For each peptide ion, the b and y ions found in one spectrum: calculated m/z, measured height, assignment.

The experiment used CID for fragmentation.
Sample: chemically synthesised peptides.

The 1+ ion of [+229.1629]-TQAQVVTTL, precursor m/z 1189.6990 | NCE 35
459.276	7 b2,
530.314	11 b3,
658.372	49 b4,
757.441	83 b5,
856.509	100 b6,
957.557	49 b7,
1058.604	30 b8

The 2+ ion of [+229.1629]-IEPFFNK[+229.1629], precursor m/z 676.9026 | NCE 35
343.254	22 b1,
376.276	13 y1,
441.258	1 y5++,
472.297	82 b2,
490.319	9 y2,
569.350	2 b3,
637.387	10 y3,
716.418	5 b4,
784.456	3 y4,
863.486	6 b5,
881.508	100 y5,
977.529	7 b6,
1010.551	20 y6

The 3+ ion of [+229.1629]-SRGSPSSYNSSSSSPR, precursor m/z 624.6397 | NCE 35
175.119	1 y1,
223.622	5 y4++,
237.155	9 b2++,
265.666	6 b3++,
272.172	16 y2,
309.182	11 b4++,
317.202	3 b1,
357.708	3 b5++,
359.204	11 y3,
401.224	14 b6++,
411.191	2 y8++,
444.740	38 b7++,
446.236	27 y4,
473.303	4 b2,
526.272	57 b8++,
530.325	3 b3,
533.268	59 y5,
579.755	1 y11++,
583.294	78 b9++,
617.357	3 b4,
626.810	12 b10++,
628.281	4 y12++,
670.326	37 b11++,
671.797	11 y13++,
700.308	6 y14++,
707.332	100 y7,
714.410	34 b5,
757.358	43 b13++,
778.358	13 y15++,
801.442	68 b6,
821.375	89 y8,
849.400	25 b15++,
888.474	19 b7,
984.438	19 y9,
1051.537	12 b8,
1071.470	12 y10,
1158.502	4 y11,
1165.580	4 b9,
1252.612	1 b10,
1255.555	7 y12,
1342.587	2 y13,
1399.608	3 y14

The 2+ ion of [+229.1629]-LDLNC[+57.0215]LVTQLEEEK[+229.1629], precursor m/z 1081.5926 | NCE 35
343.254	17 b1,
376.276	48 y1,
458.281	100 b2,
505.318	31 y2,
571.365	14 b3,
634.361	38 y3,
685.408	14 b4,
763.404	38 y4,
845.439	31 b5,
852.956	3 y12++,
876.488	93 y5,
910.469	7 y13++,
958.523	62 b6,
1004.546	17 y6,
1057.591	93 b7,
1105.594	100 y7,
1158.639	21 b8,
1204.662	28 y8,
1286.698	66 b9,
1317.746	14 y9,
1399.782	14 b10,
1477.777	38 y10,
1528.824	17 b11,
1591.820	21 y11,
1657.867	24 b12,
1704.904	31 y12,
1786.909	14 b13,
1819.931	31 y13

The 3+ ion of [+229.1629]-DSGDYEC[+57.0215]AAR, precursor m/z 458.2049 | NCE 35
175.119	36 y1,
239.116	9 y4++,
246.156	19 y2,
303.637	9 y5++,
317.193	38 y3,
345.197	6 b1,
385.169	15 y6++,
432.229	8 b2,
442.682	15 y7++,
477.224	100 y4,
514.709	4 y9++,
604.278	2 b4,
606.266	64 y5,
767.341	4 b5

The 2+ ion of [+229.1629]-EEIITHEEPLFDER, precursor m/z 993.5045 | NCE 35
304.162	39 y2,
359.213	15 b1,
419.188	3 y3,
488.255	63 b2,
541.290	3 b7++,
566.257	4 y4,
586.273	2 y9++,
601.339	61 b3,
605.811	8 b8++,
654.338	5 b9++,
679.341	1 y5,
693.338	1 y11++,
710.880	7 b10++,
714.424	61 b4,
776.394	100 y6,
784.414	2 b11++,
814.402	6 y13++,
815.471	38 b5,
841.927	8 b12++,
905.436	47 y7,
906.449	21 b13++,
952.530	26 b6,
1034.479	31 y8,
1081.573	49 b7,
1171.538	50 y9,
1210.615	81 b8,
1272.585	71 y10,
1307.668	3 b9,
1385.670	34 y11,
1420.752	6 b10,
1498.754	18 y12,
1567.821	6 b11,
1627.796	10 y13,
1682.848	69 b12,
1811.890	10 b13

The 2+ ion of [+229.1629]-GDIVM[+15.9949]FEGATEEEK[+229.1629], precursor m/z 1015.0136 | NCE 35
376.276	30 y1,
402.219	95 b2,
505.318	30 y2,
515.303	45 b3,
614.371	70 b4,
634.361	35 y3,
761.406	20 b5,
763.404	20 y4,
864.451	30 y5,
908.475	15 b6,
935.488	15 y6,
992.510	100 y7,
1037.517	30 b7,
1094.539	5 b8,
1121.552	30 y8,
1165.576	15 b9,
1266.624	5 b10,
1268.621	40 y9,
1395.666	10 b11,
1415.656	20 y10,
1514.725	10 y11,
1524.709	10 b12,
1627.809	15 y12,
1653.752	10 b13

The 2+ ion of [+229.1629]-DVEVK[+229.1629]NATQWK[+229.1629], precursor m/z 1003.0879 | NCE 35
345.197	11 b1,
376.276	24 y1,
444.266	2 b2,
562.355	13 y2,
572.342	9 b6++,
573.308	10 b3,
607.861	2 b7++,
658.385	3 b8++,
667.403	6 y7++,
672.377	8 b4,
690.414	5 y3,
716.937	21 y8++,
722.414	9 b9++,
781.459	3 y9++,
791.461	10 y4,
815.454	8 b10++,
830.993	100 y10++,
862.498	11 y5,
976.541	18 y6,
1029.635	8 b5,
1143.677	7 b6,
1214.714	8 b7,
1315.762	5 b8,
1333.799	13 y7,
1432.868	6 y8,
1443.821	10 b9,
1561.910	4 y9,
1629.900	7 b10,
1660.979	2 y10

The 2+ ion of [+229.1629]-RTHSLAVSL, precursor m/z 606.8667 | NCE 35
219.134	2 y2,
356.209	4 b4++,
386.271	2 b1,
389.239	1 y4,
412.751	23 b5++,
448.269	100 b6++,
487.319	1 b2,
497.803	63 b7++,
541.319	27 b8++,
589.356	10 y6,
624.378	3 b3,
711.410	1 b4,
726.414	2 y7,
824.494	3 b5,
895.531	8 b6,
994.600	5 b7

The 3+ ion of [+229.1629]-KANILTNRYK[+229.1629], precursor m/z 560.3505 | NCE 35
215.155	1 b2++,
328.718	5 b4++,
348.224	2 y3++,
358.265	1 b1,
376.276	35 y1,
385.260	2 b5++,
405.245	4 y4++,
429.302	7 b2,
435.784	7 b6++,
455.769	4 y5++,
492.806	2 b7++,
512.311	8 y6++,
539.339	100 y2,
543.345	46 b3,
568.853	2 y7++,
570.856	18 b8++,
625.875	6 y8++,
652.388	10 b9++,
656.429	18 b4,
661.393	21 y9++,
695.440	3 y3,
769.513	10 b5,
809.483	2 y4,
870.561	2 b6,
910.531	3 y5,
984.604	1 b7,
1023.615	2 y6